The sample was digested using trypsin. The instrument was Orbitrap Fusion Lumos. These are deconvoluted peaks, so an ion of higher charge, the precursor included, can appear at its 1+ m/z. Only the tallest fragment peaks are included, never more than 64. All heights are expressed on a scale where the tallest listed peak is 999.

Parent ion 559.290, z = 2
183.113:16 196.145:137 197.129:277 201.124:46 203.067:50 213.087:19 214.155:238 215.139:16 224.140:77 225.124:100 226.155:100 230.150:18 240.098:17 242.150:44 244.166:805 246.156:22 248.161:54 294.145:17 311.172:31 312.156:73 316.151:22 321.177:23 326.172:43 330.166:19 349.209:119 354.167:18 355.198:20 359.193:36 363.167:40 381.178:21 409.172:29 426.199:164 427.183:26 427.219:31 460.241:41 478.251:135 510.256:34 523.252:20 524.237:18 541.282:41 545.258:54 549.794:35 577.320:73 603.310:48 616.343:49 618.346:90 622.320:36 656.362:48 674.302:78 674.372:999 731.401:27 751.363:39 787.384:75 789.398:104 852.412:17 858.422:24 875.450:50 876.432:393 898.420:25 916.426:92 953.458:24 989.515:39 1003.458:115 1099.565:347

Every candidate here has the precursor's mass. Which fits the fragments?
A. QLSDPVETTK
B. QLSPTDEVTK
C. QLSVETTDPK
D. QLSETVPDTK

Candidate A. b and y ions matched in the spectrum: 9 for A, 5 for B, 7 for C and 6 for D.

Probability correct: 0.99
Ions assigned: int. LS-H2O at 183.113, int. PV at 197.129, int. LS at 201.124, int. SD at 203.067, int. DP at 213.087, a2+ at 214.155, b2-H2O+ at 224.140, b2-NH3+ at 225.124, y2-H2O+ at 230.150, b2+ at 242.150, y2+ at 248.161, b3-H2O+ at 311.172, b3-NH3+ at 312.156, int. LSD at 316.151, int. PVE at 326.172, int. VET at 330.166, y3+ at 349.209, b4-H2O+ at 426.199, b4-NH3+ at 427.183, int. PVET at 427.219, y4-H2O+ at 460.241, y4+ at 478.251, b5-H2O+ at 523.252, b5-NH3+ at 524.237, y5+ at 577.320, b6-H2O+ at 622.320, y6-H2O+ at 656.362, y6+ at 674.372, b7-H2O+ at 751.363, y7+ at 789.398, b8-H2O+ at 852.412, y8-H2O+ at 858.422, y8+ at 876.432, b9-H2O+ at 953.458, y9+ at 989.515